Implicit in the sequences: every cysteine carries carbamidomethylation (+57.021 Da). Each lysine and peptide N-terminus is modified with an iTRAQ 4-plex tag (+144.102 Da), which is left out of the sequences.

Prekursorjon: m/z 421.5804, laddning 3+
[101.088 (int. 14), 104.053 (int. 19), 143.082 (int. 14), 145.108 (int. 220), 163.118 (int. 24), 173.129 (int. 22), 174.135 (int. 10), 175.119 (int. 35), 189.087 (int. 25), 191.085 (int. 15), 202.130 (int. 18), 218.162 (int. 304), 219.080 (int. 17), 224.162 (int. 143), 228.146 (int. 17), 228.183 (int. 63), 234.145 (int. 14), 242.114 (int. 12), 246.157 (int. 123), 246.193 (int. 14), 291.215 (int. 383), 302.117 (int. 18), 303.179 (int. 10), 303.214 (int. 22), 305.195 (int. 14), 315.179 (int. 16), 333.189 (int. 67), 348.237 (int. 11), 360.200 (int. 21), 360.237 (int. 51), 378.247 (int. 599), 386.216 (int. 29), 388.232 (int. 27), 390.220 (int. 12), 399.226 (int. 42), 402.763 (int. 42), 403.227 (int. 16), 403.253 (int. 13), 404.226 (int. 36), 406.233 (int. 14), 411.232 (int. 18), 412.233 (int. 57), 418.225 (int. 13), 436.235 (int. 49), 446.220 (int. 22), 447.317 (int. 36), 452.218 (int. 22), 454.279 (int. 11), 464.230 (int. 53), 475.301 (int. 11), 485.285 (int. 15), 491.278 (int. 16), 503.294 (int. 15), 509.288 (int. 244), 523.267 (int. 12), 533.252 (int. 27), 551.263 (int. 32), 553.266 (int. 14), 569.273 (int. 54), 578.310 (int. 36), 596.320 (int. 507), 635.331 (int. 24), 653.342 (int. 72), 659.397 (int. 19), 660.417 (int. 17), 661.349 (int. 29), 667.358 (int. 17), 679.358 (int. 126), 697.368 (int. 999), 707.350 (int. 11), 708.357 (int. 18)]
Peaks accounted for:
| m/z | ion |
|---|---|
| 175.12 | y1 +R |
| 447.32 | y2 +K |
| 224.16 | y2^2 |
| 659.40 | y4 +PD |
| 202.13 | b1 +G |
| 303.18 | b2 +T |
| 404.23 | b3 +T |
| 503.29 | b4 +V |
| 386.22 | b3-H2O |
| 485.29 | b4-H2O |
| 174.14 | a1 |
| 475.30 | a4 |
| 145.11 | whole tag |
Top candidate: GTTVTPDKR
Match confidence: strong
PTMs: only the fixed ones; Error: -3.2 ppm; Precursor neutral mass: 1261.719 Da

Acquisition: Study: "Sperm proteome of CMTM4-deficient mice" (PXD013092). Sample organism: Mus musculus. Sample conditions: material: sperm; itraq mix: Cmtm4 knockout and wild type. The protease used was trypsin. The measurements were made on Q Exactive.